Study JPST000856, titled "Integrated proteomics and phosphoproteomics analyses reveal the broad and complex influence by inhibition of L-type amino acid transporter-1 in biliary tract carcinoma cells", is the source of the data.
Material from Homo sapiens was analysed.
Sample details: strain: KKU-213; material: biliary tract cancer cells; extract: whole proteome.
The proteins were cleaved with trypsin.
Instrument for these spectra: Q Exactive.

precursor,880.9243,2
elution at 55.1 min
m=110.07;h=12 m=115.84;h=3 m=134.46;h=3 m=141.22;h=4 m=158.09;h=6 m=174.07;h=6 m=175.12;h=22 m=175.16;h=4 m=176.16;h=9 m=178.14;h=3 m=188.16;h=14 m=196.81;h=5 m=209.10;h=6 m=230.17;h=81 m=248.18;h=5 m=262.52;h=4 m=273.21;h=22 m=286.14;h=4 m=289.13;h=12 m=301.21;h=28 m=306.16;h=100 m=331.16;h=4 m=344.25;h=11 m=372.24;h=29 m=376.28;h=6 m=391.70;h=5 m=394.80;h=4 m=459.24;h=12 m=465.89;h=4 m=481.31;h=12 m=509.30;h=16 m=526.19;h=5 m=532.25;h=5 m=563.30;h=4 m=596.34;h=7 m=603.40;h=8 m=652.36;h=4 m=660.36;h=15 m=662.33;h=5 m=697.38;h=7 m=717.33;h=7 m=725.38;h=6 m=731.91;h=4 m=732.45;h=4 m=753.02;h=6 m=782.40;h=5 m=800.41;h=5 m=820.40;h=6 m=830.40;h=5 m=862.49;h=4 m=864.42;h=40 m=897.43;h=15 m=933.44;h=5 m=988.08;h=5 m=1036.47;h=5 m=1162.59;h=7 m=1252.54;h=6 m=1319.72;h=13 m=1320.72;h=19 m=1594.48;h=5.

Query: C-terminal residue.
The residue is arginine (R).

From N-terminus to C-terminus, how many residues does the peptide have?
Residue count: 15.

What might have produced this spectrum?
(tmt)-AAHSEGN(deam)TTAGLDMR (confidence 99%)

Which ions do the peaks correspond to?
{"imm. H": 110.07, "y_1-17": 158.09, "y_1": 175.12, "internal-AH": 209.10, "cleaved tag": 230.17, "a_1": 273.21, "internal-GLD": 286.14, "y_2-17": 289.13, "b_1": 301.21, "y_2": 306.16, "internal-TTAG": 331.16, "a_2": 344.25, "b_2": 372.24, "a_3": 481.31, "b_3": 509.30, "b_4": 596.34, "y_6": 662.33, "a_5": 697.38, "b_5": 725.38, "b_6": 782.40, "y_8": 864.42, "b_7": 897.43, "y_10": 1036.47, "y_12": 1252.54}

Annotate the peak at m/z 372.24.
For m/z 372.24, the assignment is b_2: the first 2 residues (AA), charge 1+.

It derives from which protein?
T-complex protein 1 subunit beta (CCT2, P78371), residues 467 to 481.

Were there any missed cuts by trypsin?
Zero.